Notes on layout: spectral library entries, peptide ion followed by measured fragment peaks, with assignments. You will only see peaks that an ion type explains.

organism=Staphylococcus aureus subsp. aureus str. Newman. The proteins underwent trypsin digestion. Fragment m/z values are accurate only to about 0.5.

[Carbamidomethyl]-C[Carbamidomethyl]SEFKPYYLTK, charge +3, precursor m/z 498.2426
147.04	5 y1
190.12	4 a1
231.16	7 y2-NH3
287.14	8 b2-H2O
305.14	14 b2
361.30	11 y3
392.80	100 y6++
456.49	65 y7++
530.51	81 y8++
581.22	26 b4
595.05	84 y9++
638.44	87 y10++
784.43	84 y6
785.52	19 y6 M+1
Estimated probability: 0.90

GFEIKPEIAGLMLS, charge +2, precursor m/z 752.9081
332.37	4 y3-H2O
334.11	12 b3
350.14	10 y3
447.30	19 b4
575.40	29 b5
578.36	75 b11++
591.35	8 y6
643.87	100 b12++
650.96	7 y12++
686.46	25 y7-H2O
700.41	94 b13++
743.97	24 parent-H2O++
914.43	36 b8
930.65	48 y9
985.57	20 b9
1042.59	19 b10
1058.70	18 y10
1155.72	70 b11
1156.73	6 b11 M+1
1286.77	48 b12
Estimated probability: 0.99

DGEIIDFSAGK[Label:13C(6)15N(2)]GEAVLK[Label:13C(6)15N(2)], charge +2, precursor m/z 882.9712
268.26	10 y2
302.15	16 b3
415.18	24 b4
438.39	15 y4
528.43	9 b5
624.48	30 y6
643.46	10 b6
675.91	38 y13++
732.49	40 y14++
742.70	10 y7-H2O
760.61	19 y7
817.69	48 y8
825.45	94 y16++
873.51	77 parent-H2O++
920.61	21 a9
930.62	9 b9-H2O
975.76	71 y10
1122.87	91 y11
1123.86	13 y11 M+1
1219.91	9 y12-H2O
1237.81	100 y12
1327.83	22 b13
1351.03	60 y13
1398.93	18 b14
1497.96	15 b15
1611.11	22 b16
Estimated probability: 0.99

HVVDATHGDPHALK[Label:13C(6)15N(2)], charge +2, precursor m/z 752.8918
237.04	3 b2
268.24	1 y2
318.19	4 b3-H2O
339.27	4 y3
451.16	4 b4
522.42	4 b5
555.36	9 y5-H2O
573.39	71 y5
574.35	8 y5 M+1
583.91	5 b11++
605.35	6 b6-H2O
619.45	19 b12++
623.43	3 b6
634.86	6 y12++
742.51	2 b7-H2O
760.42	2 b7
817.45	1 b8
882.55	7 y8
883.57	2 y8 M+1
914.53	4 b9-H2O
915.53	2 b9-H2O M+1
932.44	100 b9
933.46	21 b9 M+1
983.61	5 y9
1054.68	9 y10
1055.74	2 y10 M+1
1166.69	3 b11
1169.60	5 y11
1237.73	2 b12
1268.70	18 y12
1269.67	6 y12 M+1
Estimated probability: 0.99